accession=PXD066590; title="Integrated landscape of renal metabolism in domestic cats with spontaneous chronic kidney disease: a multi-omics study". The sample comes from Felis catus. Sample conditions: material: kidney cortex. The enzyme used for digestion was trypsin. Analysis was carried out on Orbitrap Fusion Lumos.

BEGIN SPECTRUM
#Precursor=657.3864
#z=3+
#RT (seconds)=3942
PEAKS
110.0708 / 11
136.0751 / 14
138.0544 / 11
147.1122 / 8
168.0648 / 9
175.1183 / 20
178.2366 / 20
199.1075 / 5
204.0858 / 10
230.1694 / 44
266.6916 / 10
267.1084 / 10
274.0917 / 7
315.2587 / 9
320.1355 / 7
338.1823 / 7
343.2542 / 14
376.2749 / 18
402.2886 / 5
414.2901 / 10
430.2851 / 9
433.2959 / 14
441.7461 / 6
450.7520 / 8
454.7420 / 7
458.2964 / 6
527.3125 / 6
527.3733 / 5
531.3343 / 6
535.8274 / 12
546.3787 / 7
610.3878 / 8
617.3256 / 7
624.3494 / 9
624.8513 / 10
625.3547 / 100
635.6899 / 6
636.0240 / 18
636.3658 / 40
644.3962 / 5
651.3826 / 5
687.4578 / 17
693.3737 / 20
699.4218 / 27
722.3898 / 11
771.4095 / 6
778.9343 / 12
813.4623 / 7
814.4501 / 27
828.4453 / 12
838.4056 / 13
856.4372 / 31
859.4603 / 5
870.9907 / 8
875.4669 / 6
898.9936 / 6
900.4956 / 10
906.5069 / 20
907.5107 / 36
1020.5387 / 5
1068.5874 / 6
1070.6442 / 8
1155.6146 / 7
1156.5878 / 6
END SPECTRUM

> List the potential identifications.
1) [+229.1629]-LALGDNSPALQEK[+229.1629]R (confident)

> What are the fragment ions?
- 175.12: y1
- 230.17: whole tag
- 266.69: y2^2
- 315.26: a1
- 343.25: b1
- 414.29: b2
- 527.31: y7-NH3^2
- 527.37: b3
- 535.83: y7^2
- 636.37: y9^2
- 644.40: y3-NH3
- 651.38: p-H2O^3
- 699.42: b5
- 722.39: y11^2
- 778.93: y12^2
- 813.46: b6
- 814.45: y13^2
- 900.50: b7
- 1068.59: b9
- 1070.64: y7